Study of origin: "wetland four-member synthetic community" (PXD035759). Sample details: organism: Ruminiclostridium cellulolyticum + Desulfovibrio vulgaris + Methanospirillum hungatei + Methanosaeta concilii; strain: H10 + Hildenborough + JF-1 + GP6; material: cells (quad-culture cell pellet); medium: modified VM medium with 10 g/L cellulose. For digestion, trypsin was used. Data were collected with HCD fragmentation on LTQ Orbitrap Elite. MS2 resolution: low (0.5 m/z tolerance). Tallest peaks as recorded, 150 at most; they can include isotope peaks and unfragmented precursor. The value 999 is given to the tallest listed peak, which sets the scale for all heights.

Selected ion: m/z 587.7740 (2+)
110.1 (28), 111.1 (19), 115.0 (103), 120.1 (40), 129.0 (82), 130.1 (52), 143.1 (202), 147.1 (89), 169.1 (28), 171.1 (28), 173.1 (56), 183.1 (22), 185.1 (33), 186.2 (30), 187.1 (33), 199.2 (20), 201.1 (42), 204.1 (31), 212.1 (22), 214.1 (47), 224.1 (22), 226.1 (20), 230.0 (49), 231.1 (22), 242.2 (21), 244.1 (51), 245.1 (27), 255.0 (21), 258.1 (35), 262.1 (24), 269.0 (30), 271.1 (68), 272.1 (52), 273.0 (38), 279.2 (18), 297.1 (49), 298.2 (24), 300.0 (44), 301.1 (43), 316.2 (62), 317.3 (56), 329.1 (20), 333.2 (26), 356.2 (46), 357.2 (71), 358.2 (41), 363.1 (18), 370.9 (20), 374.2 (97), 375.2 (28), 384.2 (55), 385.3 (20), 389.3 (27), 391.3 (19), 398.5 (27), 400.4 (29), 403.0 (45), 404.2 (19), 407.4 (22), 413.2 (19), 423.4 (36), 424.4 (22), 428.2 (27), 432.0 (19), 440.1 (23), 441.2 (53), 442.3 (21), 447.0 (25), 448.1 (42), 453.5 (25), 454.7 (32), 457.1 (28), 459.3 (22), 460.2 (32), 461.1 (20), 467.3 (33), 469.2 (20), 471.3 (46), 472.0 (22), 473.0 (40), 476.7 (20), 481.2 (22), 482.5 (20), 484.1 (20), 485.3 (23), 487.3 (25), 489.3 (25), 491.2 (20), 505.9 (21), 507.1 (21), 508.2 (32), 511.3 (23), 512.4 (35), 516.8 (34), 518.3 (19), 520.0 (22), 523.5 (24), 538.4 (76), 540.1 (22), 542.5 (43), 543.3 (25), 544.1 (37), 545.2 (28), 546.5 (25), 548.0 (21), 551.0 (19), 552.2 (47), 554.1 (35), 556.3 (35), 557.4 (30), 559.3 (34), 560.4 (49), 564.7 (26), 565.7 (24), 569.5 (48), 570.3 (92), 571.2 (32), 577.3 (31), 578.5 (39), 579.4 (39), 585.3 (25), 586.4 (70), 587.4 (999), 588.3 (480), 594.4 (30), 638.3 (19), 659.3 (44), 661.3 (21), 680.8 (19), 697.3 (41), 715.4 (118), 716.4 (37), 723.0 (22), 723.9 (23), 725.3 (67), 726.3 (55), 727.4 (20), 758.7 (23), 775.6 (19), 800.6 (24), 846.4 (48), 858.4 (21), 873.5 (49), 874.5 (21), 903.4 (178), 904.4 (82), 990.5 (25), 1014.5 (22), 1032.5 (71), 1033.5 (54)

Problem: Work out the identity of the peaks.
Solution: 147.1 [y1], 357.2 [y3], 471.3 [y4], 715.4 [y6], 846.4 [y7], 903.4 [y8], 1032.5 [y9], 143.1 [b2], 272.1 [b3], 329.1 [b4], 460.2 [b5], 242.2 [y2-H2O], 115.0 [a2], 244.1 [a3], 716.4 [y6 M+1], 904.4 [y8 M+1], 1033.5 [y9 M+1]

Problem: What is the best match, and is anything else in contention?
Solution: AAEGMEDNPLK
Est. probability: 99%